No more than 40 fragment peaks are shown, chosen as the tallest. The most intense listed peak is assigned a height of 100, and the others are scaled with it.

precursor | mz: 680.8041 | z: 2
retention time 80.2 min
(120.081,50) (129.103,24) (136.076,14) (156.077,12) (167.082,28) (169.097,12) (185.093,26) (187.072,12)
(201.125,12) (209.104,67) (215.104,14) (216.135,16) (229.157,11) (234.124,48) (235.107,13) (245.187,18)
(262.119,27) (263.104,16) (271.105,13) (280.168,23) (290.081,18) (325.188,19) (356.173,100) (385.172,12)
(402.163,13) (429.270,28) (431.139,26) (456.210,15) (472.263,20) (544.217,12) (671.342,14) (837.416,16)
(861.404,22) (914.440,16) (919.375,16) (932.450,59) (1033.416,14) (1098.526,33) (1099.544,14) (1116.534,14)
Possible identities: {"VDLNGNGFIC[Carbamidomethyl]DH": 0.95}
Molecular formula: C57H85N17O20S
Mass error: +4.3 ppm
Share of listed intensity explained: 17%
Cleavages seen: 7 of 11
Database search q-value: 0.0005
Species: Danio rerio
Observed mass: 1359.594 Da
Order taken from the database: V1-D2, G5-F8
Assignments: [(120.08, "immonium F"), (431.14, "y3+"), (919.38, "y8+"), (215.10, "b2+"), (1033.42, "y9+"), (271.11, "y2+"), (544.22, "y4+"), (156.08, "y1+")]

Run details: Sample source (organism): Danio rerio. Sample details: material: gut; genotype: wild type. Digest: trypsin. Spectra were acquired by HCD fragmentation; the instrument was Orbitrap Exploris 480.